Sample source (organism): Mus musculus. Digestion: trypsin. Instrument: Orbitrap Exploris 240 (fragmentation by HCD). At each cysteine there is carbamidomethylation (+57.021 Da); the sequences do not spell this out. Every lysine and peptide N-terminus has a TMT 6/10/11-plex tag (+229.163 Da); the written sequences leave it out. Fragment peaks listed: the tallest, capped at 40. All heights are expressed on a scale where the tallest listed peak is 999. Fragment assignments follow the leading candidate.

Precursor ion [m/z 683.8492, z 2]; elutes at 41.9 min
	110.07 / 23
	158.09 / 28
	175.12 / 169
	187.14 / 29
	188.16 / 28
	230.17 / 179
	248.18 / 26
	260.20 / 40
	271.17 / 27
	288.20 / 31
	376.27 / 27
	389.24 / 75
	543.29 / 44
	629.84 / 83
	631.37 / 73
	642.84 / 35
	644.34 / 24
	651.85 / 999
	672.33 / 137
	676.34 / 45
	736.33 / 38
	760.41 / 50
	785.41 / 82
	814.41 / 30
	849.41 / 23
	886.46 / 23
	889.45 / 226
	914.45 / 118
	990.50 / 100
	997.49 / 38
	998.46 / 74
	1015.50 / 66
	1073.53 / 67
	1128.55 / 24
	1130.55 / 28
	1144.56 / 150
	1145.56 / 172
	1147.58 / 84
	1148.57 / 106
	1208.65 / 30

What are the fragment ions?
* 651.85 = prec-CH4SO^2
* 889.45 = y7
* 230.17 = intact tag
* 175.12 = y1
* 672.33 = b4-CH4SO
* 914.45 = b6-CH4SO
* 990.50 = y8
* 785.41 = b5-CH4SO
* 389.24 = y3
* 631.37 = y5
* 1015.50 = b7-CH4SO
* 760.41 = y6
* 543.29 = b3-CH4SO
* 736.33 = b4
* 288.20 = y2
* 158.09 = y1-NH3
* 271.17 = y2-NH3
* 849.41 = b5

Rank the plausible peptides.
M(ox)TEELETLR (prob. 0.99)

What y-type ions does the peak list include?
y1, y2, y3, y5, y6, y7 and y8.